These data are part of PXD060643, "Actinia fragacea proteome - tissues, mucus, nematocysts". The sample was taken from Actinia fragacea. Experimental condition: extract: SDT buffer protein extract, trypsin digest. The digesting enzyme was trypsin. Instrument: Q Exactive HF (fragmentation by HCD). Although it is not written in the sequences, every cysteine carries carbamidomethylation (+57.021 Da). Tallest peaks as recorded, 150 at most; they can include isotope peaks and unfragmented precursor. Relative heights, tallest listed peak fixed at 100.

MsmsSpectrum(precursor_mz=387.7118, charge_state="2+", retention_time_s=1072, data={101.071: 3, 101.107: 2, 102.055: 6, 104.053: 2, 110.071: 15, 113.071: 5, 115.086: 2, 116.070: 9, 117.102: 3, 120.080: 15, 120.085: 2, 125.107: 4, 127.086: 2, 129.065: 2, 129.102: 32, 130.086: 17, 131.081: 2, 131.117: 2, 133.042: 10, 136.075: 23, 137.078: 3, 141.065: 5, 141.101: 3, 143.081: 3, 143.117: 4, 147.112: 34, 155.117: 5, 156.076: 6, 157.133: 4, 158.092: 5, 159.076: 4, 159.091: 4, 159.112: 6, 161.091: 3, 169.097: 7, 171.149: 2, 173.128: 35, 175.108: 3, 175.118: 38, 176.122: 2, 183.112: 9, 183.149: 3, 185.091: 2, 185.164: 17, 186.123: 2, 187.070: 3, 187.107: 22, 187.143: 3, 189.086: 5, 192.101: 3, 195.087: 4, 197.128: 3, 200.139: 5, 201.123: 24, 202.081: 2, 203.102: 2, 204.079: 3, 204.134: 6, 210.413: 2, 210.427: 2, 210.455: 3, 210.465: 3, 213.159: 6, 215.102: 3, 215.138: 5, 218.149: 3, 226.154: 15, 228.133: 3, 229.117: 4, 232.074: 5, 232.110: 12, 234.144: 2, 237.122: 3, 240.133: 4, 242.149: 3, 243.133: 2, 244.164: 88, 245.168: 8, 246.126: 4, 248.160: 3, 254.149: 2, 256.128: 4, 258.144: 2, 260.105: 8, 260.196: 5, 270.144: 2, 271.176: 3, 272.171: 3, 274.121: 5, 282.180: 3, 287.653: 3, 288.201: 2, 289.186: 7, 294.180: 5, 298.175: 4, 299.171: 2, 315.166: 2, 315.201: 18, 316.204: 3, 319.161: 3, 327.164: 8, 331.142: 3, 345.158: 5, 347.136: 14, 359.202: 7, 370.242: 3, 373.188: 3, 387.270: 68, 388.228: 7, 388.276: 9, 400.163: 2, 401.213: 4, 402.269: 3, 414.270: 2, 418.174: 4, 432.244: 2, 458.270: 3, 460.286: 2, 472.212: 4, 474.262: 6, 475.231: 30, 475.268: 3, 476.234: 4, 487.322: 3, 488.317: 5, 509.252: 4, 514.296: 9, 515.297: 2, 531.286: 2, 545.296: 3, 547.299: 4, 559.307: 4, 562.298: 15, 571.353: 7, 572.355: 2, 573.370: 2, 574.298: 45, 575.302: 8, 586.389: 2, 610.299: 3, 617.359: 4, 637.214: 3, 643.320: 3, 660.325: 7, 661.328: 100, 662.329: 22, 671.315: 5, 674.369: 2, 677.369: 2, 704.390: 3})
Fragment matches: y1 147.112, y2 244.164, y3 315.201, y4 475.231, y5 574.298, y5 2+ 287.653, y6 661.328, b2 201.123, y1-H2O 129.102, y1-NH3 130.086, y2-H2O 226.154, y3-NH3 298.175, y6-H2O 643.320, b2-H2O 183.112, b3-H2O 282.180, b6-H2O 610.299, a2 173.128, int(AP-CO) 141.101, int(SV-CO) 159.112, int(AP) 169.097, int(SV) 187.107, int(CA-CO) 204.079, int(CA) 232.074, int(VC-CO) 232.110, int(VC) 260.105, int(VCA) 331.142, int(SVC) 347.136, int(SVCA) 418.174, immonium K 101.107, immonium C(cam) 133.042, y2 isotope 245.168, y3 isotope 316.204, y4 isotope 476.234, y5 isotope 575.302, y6 isotope 662.329
Sequence: LSVCAPK (almost certain, 99%)
Modifications: only the fixed ones
Formula: C33H59N9O10S
Precursor mass error: -2.0 ppm
Share of listed intensity explained: 51%
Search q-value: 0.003
Source protein: Uncharacterized protein LOC116296195 (LOC116296195, A0A6P8I5M2)
Specificity: one end was not made by the enzyme
Order not shown by the fragments: none